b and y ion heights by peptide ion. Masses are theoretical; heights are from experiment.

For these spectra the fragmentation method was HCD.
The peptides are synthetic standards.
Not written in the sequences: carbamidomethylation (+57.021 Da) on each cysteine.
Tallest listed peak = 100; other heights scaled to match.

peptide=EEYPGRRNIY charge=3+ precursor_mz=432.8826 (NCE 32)
(182.081 8) "y1"
(259.092 1) "b2"
(389.720 12) "y6++"
(438.246 100) "y7++"
(519.778 39) "y8++"
(565.309 2) "y4"
(584.299 9) "y9++"

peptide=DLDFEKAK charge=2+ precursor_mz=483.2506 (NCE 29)
(147.113 6) "y1"
(218.150 7) "y2"
(229.118 33) "b2"
(311.682 3) "y5++"
(344.145 13) "b3"
(346.245 12) "y3"
(369.195 11) "y6++"
(425.737 15) "y7++"
(475.287 12) "y4"
(491.214 2) "b4"
(622.356 37) "y5"
(737.383 100) "y6"
(819.388 3) "b7"

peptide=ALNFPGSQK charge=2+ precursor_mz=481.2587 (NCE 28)
(147.113 2) "y1"
(185.128 29) "b2"
(258.642 2) "y5++"
(275.171 2) "y2"
(299.171 26) "b3"
(362.203 3) "y3"
(389.198 1) "y7++"
(419.225 6) "y4"
(445.740 2) "y8++"
(446.240 4) "b4"
(516.278 100) "y5"
(663.346 30) "y6"
(777.389 70) "y7"
(890.473 2) "y8"

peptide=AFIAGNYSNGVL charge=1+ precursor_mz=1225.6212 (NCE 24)
(574.298 13) "b6"
(652.330 22) "y6"
(737.362 43) "b7"
(823.394 30) "y8"
(824.394 13) "b8"
(894.432 43) "y9"
(938.437 19) "b9"
(995.458 28) "b10"
(1007.516 15) "y10"
(1094.526 100) "b11"

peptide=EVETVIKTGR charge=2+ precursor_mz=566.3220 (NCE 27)
(175.119 9) "y1"
(229.118 30) "b2"
(232.140 6) "y2"
(333.188 26) "y3"
(337.221 3) "y6++"
(358.161 15) "b3"
(387.745 28) "y7++"
(452.267 61) "y8++"
(459.209 14) "b4"
(461.283 45) "y4"
(501.801 20) "y9++"
(558.277 10) "b5"
(574.367 100) "y5"
(671.361 5) "b6"
(673.436 40) "y6"
(774.483 59) "y7"
(900.504 4) "b8"
(903.526 83) "y8"

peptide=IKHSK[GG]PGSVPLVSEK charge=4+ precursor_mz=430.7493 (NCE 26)
(147.113 8) "y1"
(231.632 4) "y4++"
(242.186 5) "b2"
(276.155 5) "y2"
(317.179 2) "b8+++"
(336.700 100) "y6++"
(350.201 2) "b9+++"
(354.711 1) "b5++"
(363.187 33) "y3"
(379.245 2) "b3"
(382.552 16) "b10+++"
(403.238 1) "b6++"
(431.748 2) "b7++"
(462.256 71) "y4"
(475.264 26) "b8++"
(482.281 1) "b13+++"
(506.787 5) "y10++"
(524.799 98) "b9++"
(525.295 51) "b14+++"
(573.325 13) "b10++"
(575.340 33) "y5"
(629.867 15) "b11++"
(672.393 48) "y6"
(708.415 4) "b5"
(805.468 1) "b6"
(949.521 2) "b8"
(1048.590 1) "b9"

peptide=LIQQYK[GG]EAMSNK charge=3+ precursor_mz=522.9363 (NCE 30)
(147.113 23) "y1"
(227.175 49) "b2"
(261.156 26) "y2"
(275.636 1) "y5++"
(348.188 59) "y3"
(355.234 19) "b3"
(444.751 2) "b6++"
(461.227 32) "y7++"
(479.228 49) "y4"
(483.293 14) "b4"
(542.758 33) "y8++"
(550.265 80) "y5"
(606.788 10) "y9++"
(610.311 3) "b9++"
(646.356 13) "b5"
(670.817 34) "y10++"
(679.308 100) "y6"
(727.359 30) "y11++"
(921.446 20) "y7"
(1084.509 22) "y8"
(1212.568 8) "y9"

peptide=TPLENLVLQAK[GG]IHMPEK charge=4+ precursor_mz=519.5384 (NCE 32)
(147.113 30) "y1"
(199.108 3) "b2"
(373.208 46) "y3"
(436.908 4) "y10+++"
(441.234 8) "b4"
(498.768 6) "y7++"
(504.249 18) "y4"
(534.287 29) "y8++"
(555.277 46) "b5"
(568.315 3) "b14+++"
(598.316 17) "y9++"
(626.349 5) "y15+++"
(654.858 100) "y10++"
(668.361 75) "b6"
(704.392 13) "y11++"
(754.392 13) "y6"
(767.430 16) "b7"
(996.530 8) "y7"
(1067.567 24) "y8"

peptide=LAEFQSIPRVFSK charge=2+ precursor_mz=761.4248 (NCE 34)
(147.113 10) "y1"
(185.128 68) "b2"
(234.145 15) "y2"
(314.171 53) "b3"
(381.213 8) "y3"
(461.239 11) "b4"
(480.282 3) "y4"
(521.788 1) "b9++"
(531.309 7) "y9++"
(589.298 3) "b5"
(604.843 18) "y10++"
(636.383 5) "y5"
(669.364 14) "y11++"
(676.330 4) "b6"
(704.883 9) "y12++"
(733.436 100) "y6"
(846.520 20) "y7"
(933.552 77) "y8"
(1042.568 2) "b9"
(1061.610 42) "y9"
(1141.636 3) "b10"
(1208.679 28) "y10"
(1288.705 4) "b11"
(1337.721 13) "y11"
(1375.737 2) "b12"
(1408.758 4) "y12"